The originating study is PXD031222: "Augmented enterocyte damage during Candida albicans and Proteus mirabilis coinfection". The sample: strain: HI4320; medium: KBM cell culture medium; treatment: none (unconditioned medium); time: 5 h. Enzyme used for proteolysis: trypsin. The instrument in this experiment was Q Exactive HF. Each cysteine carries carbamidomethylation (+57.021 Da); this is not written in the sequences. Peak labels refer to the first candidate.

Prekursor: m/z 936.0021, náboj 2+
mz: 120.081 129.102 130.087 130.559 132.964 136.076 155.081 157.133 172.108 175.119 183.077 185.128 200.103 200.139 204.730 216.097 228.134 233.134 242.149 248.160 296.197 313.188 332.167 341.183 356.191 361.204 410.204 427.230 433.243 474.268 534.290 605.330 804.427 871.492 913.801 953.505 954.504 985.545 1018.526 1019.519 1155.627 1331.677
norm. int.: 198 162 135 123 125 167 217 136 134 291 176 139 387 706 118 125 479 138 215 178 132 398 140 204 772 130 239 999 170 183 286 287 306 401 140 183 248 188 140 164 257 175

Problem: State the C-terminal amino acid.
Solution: It is lysine (K).

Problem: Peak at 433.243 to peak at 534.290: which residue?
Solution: The separation is 101.047, consistent with threonine (T) at residue mass 101.048.

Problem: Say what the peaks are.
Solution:
| m/z | ion |
|---|---|
| 248.160 | y2 |
| 433.243 | y4 |
| 534.290 | y5 |
| 605.330 | y6 |
| 804.427 | y8 |
| 1331.677 | y13 |
| 228.134 | b2 |
| 356.191 | b3 |
| 427.230 | b4 |
| 129.102 | y1-H2O |
| 130.087 | y1-NH3 |
| 410.204 | b4-NH3 |
| 200.139 | a2 |
| 157.133 | internal AI-CO |
| 172.108 | internal QA-CO |
| 185.128 | internal AI |
| 200.103 | internal QA |
| 216.097 | internal SQ |
| 242.149 | internal LQ |
| 313.188 | internal LQA |

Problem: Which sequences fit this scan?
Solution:
- NLQAILSQAQAQATNATK [99%]

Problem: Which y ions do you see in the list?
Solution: y2, y4, y5, y6, y8 and y13.